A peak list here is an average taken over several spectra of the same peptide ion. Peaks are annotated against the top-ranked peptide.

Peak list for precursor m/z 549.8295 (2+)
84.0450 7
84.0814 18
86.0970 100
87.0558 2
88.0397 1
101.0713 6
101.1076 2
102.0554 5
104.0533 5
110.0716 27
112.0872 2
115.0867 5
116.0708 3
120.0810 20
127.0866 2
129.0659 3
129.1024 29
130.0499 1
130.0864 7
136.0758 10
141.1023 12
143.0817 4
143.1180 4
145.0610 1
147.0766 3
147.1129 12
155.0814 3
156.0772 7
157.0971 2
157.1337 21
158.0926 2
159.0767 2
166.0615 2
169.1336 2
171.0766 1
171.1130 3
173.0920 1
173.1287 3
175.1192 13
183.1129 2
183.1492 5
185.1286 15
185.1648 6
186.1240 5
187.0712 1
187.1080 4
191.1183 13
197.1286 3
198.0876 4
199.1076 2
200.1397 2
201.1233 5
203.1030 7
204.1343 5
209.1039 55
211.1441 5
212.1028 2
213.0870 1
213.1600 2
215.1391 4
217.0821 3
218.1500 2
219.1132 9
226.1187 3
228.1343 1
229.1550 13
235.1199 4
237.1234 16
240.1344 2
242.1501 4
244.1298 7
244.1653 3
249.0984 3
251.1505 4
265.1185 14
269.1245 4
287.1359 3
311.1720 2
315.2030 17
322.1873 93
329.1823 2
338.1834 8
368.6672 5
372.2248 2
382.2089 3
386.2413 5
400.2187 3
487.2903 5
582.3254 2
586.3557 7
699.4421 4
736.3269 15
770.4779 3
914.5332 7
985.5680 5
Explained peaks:
147.1129 y1 +K
218.1500 y2 +A
315.2030 y3 +P
386.2413 y4 +A
487.2903 y5 +T
586.3557 y6 +V
699.4421 y7 +I
770.4779 y8 +A
914.5332 y10 +GS
985.5680 y11 +A
185.1286 b2 +IA
242.1501 b3 +G
329.1823 b4 +S
400.2187 b5 +A
129.1024 y1-H2O
130.0864 y1-NH3
200.1397 y2-H2O
201.1233 y2-NH3
311.1720 b4-H2O
382.2089 b5-H2O
157.1337 a2
372.2248 a5
240.1344 int APA
287.1359 int AGSA
84.0814 imm K-NH3
86.0970 imm L/I
101.1076 imm K
Sequence: IAGSAIVTAPAK (0.99)
Molecular formula: C49H87N13O15; Bond coverage: 11 of 11

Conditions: The biological source of the sample is Escherichia coli. The fragments were produced by HCD.